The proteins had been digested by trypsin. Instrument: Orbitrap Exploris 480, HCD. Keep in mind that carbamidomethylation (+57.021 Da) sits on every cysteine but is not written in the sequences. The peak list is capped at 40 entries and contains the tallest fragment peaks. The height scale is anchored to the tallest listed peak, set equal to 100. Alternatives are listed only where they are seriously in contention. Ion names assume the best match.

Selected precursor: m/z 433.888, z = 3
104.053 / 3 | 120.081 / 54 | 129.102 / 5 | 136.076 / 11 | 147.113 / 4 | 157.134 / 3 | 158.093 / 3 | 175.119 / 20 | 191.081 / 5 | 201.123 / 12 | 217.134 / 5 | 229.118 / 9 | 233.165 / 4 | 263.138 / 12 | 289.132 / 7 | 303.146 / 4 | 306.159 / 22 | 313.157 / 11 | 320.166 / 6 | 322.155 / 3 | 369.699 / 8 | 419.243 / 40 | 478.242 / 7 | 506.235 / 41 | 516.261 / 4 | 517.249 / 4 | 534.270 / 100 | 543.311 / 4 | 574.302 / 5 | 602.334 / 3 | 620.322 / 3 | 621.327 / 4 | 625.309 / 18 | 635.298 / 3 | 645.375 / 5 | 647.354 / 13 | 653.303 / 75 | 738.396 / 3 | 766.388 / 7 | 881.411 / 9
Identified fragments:
534.27,y4
653.30,b5
120.08,immonium F
506.24,b4
419.24,y3
306.16,y2
175.12,y1
625.31,a5
647.35,y5
201.12,int. LD-CO
136.08,immonium Y
229.12,int. LD
881.41,b7
478.24,a4
766.39,b6
289.13,y2-NH3
517.25,y4-NH3
516.26,y4-H2O
303.15,b2-NH3
738.40,a6
104.05,immonium M
158.09,y1-NH3
635.30,b5-H2O
Ranking:
* YRGEFLDLMR, probability 99%
Share of listed intensity explained: 84%; Backbone bonds with an ion: 6 of 9